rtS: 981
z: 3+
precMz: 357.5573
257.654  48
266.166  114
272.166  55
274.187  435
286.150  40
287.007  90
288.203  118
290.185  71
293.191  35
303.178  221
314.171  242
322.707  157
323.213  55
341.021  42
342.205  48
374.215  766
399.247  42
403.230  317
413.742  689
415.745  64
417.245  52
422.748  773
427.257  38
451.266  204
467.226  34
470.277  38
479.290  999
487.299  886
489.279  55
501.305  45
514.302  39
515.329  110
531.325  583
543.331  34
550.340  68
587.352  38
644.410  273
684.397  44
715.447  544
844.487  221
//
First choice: IIEAIKEVR (very strong)
Calculated mass: 1069.6495 Da; Matched intensity: 63%; Cleavages seen: 7 of 8; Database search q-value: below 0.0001; Source protein: DNA-binding response regulator, LuxR family (MXAN_4072, Q1D523); Precursor neutral mass: 1069.650 Da; Order taken from the database: V8-R9
Marked peaks: y4-NH3^2 at 257.654, y4^2 at 266.166, y2 at 274.187, internal-IEA at 314.171, y5^2 at 322.707, y3 at 403.230, y7-H2O^2 at 413.742, y7^2 at 422.748, b4 at 427.257, y8^2 at 479.290, y4-NH3 at 514.302, y4 at 531.325, y5 at 644.410, y6 at 715.447, y7 at 844.487

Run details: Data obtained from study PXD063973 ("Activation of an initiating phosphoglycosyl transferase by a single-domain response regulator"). Source species: Myxococcus xanthus DK 1622. Recorded for this sample: strain: DK1622 background; material: cells. Digested with trypsin. The instrument in this experiment was Orbitrap Exploris 480; ions were fragmented by HCD.